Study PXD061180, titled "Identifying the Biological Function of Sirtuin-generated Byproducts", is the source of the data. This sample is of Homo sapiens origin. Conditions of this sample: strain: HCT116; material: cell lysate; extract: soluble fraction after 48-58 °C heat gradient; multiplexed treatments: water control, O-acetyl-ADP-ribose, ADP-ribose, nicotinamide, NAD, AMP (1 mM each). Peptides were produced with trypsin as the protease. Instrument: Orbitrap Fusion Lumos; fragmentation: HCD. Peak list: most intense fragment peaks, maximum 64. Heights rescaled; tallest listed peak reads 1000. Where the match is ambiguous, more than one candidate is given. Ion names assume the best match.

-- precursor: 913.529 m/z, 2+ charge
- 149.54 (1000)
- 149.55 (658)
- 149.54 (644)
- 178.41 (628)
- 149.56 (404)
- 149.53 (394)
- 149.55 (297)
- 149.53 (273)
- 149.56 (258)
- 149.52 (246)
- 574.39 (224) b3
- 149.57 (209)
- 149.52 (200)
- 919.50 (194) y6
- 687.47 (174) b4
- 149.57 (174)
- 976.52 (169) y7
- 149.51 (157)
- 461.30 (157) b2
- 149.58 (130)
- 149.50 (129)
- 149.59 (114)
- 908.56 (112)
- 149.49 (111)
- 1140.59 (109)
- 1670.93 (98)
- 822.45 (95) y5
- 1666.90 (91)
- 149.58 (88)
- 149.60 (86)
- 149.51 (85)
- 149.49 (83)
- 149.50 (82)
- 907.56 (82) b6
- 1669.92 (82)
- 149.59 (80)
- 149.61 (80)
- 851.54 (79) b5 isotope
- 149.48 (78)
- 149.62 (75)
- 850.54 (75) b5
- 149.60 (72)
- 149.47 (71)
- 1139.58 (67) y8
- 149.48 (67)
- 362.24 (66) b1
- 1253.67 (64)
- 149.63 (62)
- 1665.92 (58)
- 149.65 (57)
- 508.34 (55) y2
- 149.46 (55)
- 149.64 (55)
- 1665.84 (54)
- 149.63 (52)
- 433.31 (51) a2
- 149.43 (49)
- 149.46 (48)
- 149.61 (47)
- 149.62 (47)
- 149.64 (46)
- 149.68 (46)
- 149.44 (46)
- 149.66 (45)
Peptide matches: {"(+304.21)-GVLLYGPPGC(+57.02)GK(+304.21)": "90%"}
Calculated mass: 1825.0417 Da
Backbone bonds with an ion: 8 of 11
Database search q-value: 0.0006
From protein: Outer mitochondrial transmembrane helix translocase (ATAD1, Q8NBU5)
Residues: 128-139
Measured neutral mass: 1825.043 Da
Order taken from the database: P8-C10, G11-K12